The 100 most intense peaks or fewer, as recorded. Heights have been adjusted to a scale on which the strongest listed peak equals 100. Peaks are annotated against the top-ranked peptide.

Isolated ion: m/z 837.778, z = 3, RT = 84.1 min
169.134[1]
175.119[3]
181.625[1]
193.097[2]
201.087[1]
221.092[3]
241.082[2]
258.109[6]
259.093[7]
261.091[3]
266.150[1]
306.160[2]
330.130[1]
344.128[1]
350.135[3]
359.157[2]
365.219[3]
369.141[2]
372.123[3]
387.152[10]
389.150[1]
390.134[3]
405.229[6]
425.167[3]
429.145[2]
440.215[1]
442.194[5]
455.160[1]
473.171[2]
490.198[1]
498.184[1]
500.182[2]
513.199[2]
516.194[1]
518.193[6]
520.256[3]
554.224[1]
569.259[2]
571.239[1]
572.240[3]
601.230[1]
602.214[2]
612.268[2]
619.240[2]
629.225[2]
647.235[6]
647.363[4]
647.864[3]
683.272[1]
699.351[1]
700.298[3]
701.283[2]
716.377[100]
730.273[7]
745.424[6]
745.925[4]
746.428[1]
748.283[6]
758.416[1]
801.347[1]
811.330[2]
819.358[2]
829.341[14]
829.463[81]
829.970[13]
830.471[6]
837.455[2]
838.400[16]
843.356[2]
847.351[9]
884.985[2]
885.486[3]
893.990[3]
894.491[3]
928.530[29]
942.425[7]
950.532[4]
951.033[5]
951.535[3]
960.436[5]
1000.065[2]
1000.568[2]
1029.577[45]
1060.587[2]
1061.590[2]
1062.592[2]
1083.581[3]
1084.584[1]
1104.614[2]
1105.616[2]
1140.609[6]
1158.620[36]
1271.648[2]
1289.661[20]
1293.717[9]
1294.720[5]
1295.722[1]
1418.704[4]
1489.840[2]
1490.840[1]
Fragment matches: 758.416 y6, 1083.581 y9 +PLD, 1293.717 y11 +PL, 647.363 y11(2+), 1489.840 y13 +PV, 745.424 y13(2+), 829.463 y15(2+) +PA, 893.990 y16(2+) +E, 950.532 y17(2+) +L, 1000.065 y18(2+) +V, 221.092 b2 +GY, 350.135 b3 +E, 513.199 b4 +Y, 612.268 b5 +V, 884.985 y16-H2O(2+), 193.097 a2, 266.150 int(PAP), 359.157 int(QET), 365.219 int(PAPV), 647.864 y11(2+) 13C, 745.925 y13(2+) 13C, 746.428 y13(2+) 13C2, 829.970 y15(2+) 13C, 830.471 y15(2+) 13C2, 885.486 y16-H2O(2+) 13C, 894.491 y16(2+) 13C, 951.033 y17(2+) 13C, 951.535 y17(2+) 13C2, 1000.568 y18(2+) 13C, 1084.584 y9 13C, 1294.720 y11 13C, 1295.722 y11 13C2, 1490.840 y13 13C
Best match: GYEYVLEPAPVPLPLDRPQETK (very high, 99%)
PTMs: none
Elemental formula: C116H179N27O35
Backbone bonds with an ion: 10 of 21
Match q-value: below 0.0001
Probable second peptide in the scan: GAEEMETVIPVDVMR, charge 2, m/z 838.41; its peaks: 175.119 y1, 258.109 b3, 306.160 y2, 387.152 b4, 405.229 y3, 518.193 b5, 520.256 y4, 647.235 b6, 716.377 y6, 748.283 b7, 847.351 b8, 928.530 y8, 960.436 b9, 1029.577 y9, 1158.620 y10, 1289.661 y11, 1418.704 y12

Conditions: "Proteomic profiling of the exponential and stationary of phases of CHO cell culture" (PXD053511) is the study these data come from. The biological material was derived from Cricetulus griseus. Recorded for this sample: strain: CHO-K1GS (non-antibody producing); material: cell pellet; medium: CD FortiCHO with 4 mM L-glutamine; treatment: cycloheximide before harvest; dose: 100 µg/ml for 5 min; time: 96 h (exponential phase). Cleavage enzyme: trypsin. Instrument: Orbitrap Eclipse; fragmentation: HCD.